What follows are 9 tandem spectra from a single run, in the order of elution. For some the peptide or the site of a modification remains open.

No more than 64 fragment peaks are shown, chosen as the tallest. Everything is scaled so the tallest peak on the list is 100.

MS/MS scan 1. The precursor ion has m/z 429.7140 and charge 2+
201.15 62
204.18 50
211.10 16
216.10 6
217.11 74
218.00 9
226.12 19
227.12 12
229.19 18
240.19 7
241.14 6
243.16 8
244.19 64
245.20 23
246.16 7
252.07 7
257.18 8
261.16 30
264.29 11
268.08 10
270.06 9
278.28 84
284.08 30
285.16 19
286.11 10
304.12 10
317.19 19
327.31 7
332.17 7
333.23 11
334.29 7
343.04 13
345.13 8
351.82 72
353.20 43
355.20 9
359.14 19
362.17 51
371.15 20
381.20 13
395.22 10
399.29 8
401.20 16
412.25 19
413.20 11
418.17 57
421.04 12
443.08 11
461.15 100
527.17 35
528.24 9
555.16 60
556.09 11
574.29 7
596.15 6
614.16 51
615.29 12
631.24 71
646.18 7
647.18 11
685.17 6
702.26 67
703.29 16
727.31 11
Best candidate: NEEEIPK
How sure: 0.30
Assignments:
727.31  y6-NH3
355.20  b3-H2O
216.10  a2
345.13  a3
226.12  b2-H2O or y2-H2O
244.19  y2 or b2
421.04  precursor-H2O++

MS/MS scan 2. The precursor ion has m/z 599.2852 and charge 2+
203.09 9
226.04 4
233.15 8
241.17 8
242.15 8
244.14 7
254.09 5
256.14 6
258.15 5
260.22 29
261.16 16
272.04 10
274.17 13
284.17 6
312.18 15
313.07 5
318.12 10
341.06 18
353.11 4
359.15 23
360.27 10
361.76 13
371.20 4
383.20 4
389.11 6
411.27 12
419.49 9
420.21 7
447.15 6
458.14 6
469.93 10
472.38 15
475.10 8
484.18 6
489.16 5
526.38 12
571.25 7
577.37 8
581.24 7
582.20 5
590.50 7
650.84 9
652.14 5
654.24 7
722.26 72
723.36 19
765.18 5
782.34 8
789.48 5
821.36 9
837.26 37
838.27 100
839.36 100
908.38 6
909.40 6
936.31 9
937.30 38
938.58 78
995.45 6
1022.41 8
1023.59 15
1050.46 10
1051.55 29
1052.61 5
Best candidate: DSSSVPVDYTK
How sure: 0.98
Elemental formula: C51H80N12O21; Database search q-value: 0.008
Assignments:
411.27  y3
526.38  y4
722.26  y6
361.76  y6++
821.36  y7
995.45  y9
203.09  b2
1051.55  b10
272.04  b3-H2O
359.15  b4-H2O
458.14  b5-H2O
590.50  precursor-H2O++
723.36  y6 isotope
1052.61  b10 isotope

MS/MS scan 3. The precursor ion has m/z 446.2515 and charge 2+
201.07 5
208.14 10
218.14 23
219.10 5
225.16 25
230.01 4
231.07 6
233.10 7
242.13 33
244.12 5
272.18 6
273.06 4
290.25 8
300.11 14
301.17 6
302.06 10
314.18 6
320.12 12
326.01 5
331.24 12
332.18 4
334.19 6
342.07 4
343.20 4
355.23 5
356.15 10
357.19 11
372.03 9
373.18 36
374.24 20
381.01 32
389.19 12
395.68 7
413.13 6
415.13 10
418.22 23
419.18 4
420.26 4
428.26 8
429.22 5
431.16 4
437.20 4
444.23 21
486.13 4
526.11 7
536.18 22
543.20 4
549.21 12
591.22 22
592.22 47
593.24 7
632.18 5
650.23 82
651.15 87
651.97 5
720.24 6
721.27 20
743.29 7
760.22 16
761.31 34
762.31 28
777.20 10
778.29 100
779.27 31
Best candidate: IQTMSLAK
How sure: 0.95
Elemental formula: C38H70N10O12S; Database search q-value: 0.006
Assignments:
218.14  y2
331.24  y3
418.22  y4
549.21  y5
650.23  y6
778.29  y7
242.13  b2
343.20  b3
314.18  y3-NH3
761.31  y7-NH3
225.16  b2-NH3
543.20  b5-H2O
419.18  y4 isotope
779.27  y7 isotope

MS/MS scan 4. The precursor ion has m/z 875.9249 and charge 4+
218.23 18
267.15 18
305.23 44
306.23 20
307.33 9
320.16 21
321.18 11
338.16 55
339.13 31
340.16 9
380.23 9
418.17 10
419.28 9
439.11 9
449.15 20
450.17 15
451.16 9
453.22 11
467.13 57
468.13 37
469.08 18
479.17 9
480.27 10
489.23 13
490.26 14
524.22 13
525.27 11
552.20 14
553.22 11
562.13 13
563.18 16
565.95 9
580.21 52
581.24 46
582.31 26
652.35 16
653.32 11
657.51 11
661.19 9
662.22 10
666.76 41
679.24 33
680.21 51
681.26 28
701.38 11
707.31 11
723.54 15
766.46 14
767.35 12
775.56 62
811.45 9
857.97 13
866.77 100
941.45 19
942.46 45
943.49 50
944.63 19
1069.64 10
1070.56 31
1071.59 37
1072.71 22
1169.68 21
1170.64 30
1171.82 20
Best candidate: none found

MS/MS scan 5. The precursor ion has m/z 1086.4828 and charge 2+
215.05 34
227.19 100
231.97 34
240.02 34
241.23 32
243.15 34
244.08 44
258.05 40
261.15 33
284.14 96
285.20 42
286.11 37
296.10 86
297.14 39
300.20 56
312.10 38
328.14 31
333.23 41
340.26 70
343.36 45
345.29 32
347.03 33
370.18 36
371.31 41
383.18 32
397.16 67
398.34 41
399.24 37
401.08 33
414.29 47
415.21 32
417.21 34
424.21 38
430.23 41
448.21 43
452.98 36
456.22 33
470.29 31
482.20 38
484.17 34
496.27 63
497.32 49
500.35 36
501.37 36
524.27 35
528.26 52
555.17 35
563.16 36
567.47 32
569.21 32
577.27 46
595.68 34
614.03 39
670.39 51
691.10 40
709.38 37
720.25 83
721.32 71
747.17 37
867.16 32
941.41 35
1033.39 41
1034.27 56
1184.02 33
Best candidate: unknown

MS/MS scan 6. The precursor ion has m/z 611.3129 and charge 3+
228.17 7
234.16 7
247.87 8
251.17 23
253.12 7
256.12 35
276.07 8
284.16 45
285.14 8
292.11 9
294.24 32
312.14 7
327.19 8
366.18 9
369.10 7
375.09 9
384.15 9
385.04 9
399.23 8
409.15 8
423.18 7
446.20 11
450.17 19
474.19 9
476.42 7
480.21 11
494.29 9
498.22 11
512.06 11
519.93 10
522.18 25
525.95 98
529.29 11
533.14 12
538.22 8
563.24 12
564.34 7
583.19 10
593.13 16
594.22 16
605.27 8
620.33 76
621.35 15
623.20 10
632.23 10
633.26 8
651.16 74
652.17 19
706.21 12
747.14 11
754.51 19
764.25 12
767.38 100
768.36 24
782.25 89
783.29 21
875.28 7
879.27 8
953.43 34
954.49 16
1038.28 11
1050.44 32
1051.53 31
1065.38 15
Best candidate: not identified

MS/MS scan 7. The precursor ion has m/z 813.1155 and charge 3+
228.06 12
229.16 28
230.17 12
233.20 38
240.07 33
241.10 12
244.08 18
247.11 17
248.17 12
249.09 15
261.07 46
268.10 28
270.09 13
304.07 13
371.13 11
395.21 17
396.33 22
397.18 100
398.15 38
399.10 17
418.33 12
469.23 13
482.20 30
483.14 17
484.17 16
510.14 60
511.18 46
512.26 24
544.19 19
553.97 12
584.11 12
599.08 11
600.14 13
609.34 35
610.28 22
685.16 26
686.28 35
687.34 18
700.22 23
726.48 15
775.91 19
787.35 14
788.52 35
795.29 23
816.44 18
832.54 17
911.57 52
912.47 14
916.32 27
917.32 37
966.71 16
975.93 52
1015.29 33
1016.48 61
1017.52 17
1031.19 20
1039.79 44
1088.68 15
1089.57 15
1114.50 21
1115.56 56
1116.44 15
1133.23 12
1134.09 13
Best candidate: LFVQQGTIVITAFISPFREDR
How sure: 0.90
Elemental formula: C113H177N29O31; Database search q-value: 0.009
Assignments:
775.91  y13++
832.54  y14++
911.57  y16++
975.93  y17++
1039.79  y18++
1089.57  y19++
261.07  b2
233.20  a2
726.48  y12++ or y19+++

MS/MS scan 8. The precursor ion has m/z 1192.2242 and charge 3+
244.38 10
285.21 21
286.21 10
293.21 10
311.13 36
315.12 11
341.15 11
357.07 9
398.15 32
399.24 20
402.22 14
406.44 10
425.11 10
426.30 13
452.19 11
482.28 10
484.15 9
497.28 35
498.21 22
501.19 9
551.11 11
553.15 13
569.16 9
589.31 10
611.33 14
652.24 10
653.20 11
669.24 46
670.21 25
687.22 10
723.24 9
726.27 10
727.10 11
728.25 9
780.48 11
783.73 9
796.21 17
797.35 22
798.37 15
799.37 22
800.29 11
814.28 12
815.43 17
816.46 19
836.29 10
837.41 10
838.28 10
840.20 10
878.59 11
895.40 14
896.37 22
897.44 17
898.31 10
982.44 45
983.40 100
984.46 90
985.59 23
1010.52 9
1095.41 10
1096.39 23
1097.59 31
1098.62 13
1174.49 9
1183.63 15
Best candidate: unassigned

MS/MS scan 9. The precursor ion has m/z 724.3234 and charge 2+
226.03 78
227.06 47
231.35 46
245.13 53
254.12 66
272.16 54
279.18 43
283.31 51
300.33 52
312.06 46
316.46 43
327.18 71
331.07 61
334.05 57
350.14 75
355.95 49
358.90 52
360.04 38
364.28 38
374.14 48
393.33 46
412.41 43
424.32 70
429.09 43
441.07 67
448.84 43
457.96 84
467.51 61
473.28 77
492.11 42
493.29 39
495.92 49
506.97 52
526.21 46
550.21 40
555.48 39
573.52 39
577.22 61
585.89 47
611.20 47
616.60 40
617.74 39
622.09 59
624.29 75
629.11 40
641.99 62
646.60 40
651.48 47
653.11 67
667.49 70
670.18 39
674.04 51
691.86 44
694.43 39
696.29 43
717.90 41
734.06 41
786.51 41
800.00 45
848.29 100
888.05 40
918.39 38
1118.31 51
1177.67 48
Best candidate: no reliable match

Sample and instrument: Sampled organism(s): Bacillus subtilis subsp. subtilis NCIB 3610 = ATCC 6051 = DSM 10. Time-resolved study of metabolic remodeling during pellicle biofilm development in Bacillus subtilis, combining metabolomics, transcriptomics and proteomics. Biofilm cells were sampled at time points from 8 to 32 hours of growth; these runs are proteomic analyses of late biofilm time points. Experimental condition: strain: NCIB 3610; material: pellicle biofilm cells; time: 32 h. The digestion used trypsin. Precursor fragmentation: HCD. Fragment tolerance: 0.5 m/z.